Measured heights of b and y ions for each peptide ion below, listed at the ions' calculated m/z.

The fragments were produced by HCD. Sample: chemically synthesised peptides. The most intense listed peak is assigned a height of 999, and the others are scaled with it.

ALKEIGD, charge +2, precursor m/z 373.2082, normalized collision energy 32
134.045	979	y1
185.128	180	b2
191.066	559	y2
304.150	140	y3
313.223	80	b3
433.193	50	y4
442.266	370	b4
555.350	50	b5
561.288	999	y5
612.372	30	b6
674.372	160	y6

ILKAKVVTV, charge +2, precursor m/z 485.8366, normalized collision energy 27
118.086	90	y1
219.134	450	y2
227.175	390	b2
318.202	30	y3
327.239	20	b6^2+
355.270	30	b3
372.753	629	y7^2+
376.773	60	b7^2+
417.271	20	y4
426.307	50	b4
427.297	280	b8^2+
429.295	470	y8^2+
545.366	80	y5
554.402	40	b5
616.403	390	y6
653.471	100	b6
744.498	999	y7
752.539	320	b7
853.587	90	b8
857.582	180	y8

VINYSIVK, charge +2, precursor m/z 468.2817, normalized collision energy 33
147.113	360	y1
213.160	210	b2
246.181	370	y2
327.203	40	b3
359.265	80	y3
362.205	120	y6^2+
446.297	230	y4
577.298	60	b5
609.361	190	y5
723.404	999	y6
836.488	250	y7

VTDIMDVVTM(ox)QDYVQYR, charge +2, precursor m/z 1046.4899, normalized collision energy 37
175.119	480	y1
201.123	819	b2
316.150	959	b3
338.182	310	y2
429.234	190	b4
466.241	360	y3
560.275	40	b5
565.309	220	y4
675.302	160	b6
728.373	999	y5
774.370	40	b7
843.400	170	y6
971.458	230	y7
1118.494	50	y8
1219.541	110	y9
1318.610	50	y10

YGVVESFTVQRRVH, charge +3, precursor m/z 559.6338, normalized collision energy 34
156.077	120	y1
221.092	509	b2
255.145	20	y2
320.160	170	b3
411.246	20	y3
448.265	20	y7^2+
521.799	40	y8^2+
565.315	350	y9^2+
629.836	689	y10^2+
679.370	999	y11^2+
728.905	290	y12^2+
757.415	809	y13^2+

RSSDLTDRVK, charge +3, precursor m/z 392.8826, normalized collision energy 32
147.113	30	y1
201.645	30	y3^2+
244.140	30	b2
309.682	50	y5^2+
331.172	100	b3
366.224	20	y6^2+
402.282	100	y3
446.199	999	b4
466.233	90	b8^2+
515.767	20	b9^2+
517.309	210	y4
559.283	130	b5
618.357	380	y5
731.441	30	y6
775.358	30	b7

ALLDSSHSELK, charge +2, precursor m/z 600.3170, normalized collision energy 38
147.113	999	y1
185.128	879	b2
260.197	470	y2
389.239	110	y3
451.714	130	y8^2+
476.271	400	y4
508.256	130	y9^2+
613.330	280	y5
700.362	220	y6
787.394	599	y7
902.421	849	y8
1015.505	609	y9

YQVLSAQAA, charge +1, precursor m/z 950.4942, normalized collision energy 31
289.151	60	y3
292.129	999	b2
360.188	20	y4
391.198	769	b3
447.220	20	y5
504.282	90	b4
591.314	50	b5
662.351	60	b6
790.409	30	b7
861.446	40	b8

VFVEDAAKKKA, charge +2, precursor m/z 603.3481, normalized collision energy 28
218.150	280	y2
247.144	999	b2
346.213	160	b3
346.245	100	y3
366.224	20	y7^2+
430.745	60	y8^2+
474.340	70	y4
475.255	60	b4
480.280	769	y9^2+
545.377	80	y5
553.814	709	y10^2+
558.824	829	b10^2+
590.282	80	b5
616.414	190	y6
661.319	50	b6
731.441	260	y7
860.484	519	y8
959.552	639	y9
988.546	150	b9
1106.620	60	y10

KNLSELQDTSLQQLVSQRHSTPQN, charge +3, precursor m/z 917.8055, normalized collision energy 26
243.145	34	b2
356.229	69	b3
358.172	620	y3
459.220	69	y4
685.388	69	b6
743.381	69	b13^2+
839.412	34	y7
912.472	999	y16^2+
928.473	69	b8
967.470	34	y8
969.985	69	y17^2+
1034.014	69	y18^2+
1035.053	69	b18^2+
1054.502	138	y9
1090.556	103	y19^2+
1103.582	69	b19^2+
1116.553	69	b10
1147.098	69	b20^2+
1153.571	69	y10
1155.078	69	y20^2+
1197.622	310	b21^2+
1198.594	207	y21^2+
1255.136	69	y22^2+
1266.655	34	y11
1312.157	69	y23^2+

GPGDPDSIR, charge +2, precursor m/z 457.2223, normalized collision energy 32
155.081	170	b2
175.119	60	y1
212.103	120	b3
294.161	50	y5^2+
327.130	220	b4
375.235	200	y3
428.712	90	y8^2+
490.262	40	y4
587.315	999	y5
702.342	60	y6
759.363	290	y7

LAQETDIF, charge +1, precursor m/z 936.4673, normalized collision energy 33
185.128	350	b2
279.170	80	y2
313.187	999	b3
442.230	390	b4
543.277	170	b5
658.304	839	b6
771.388	140	b7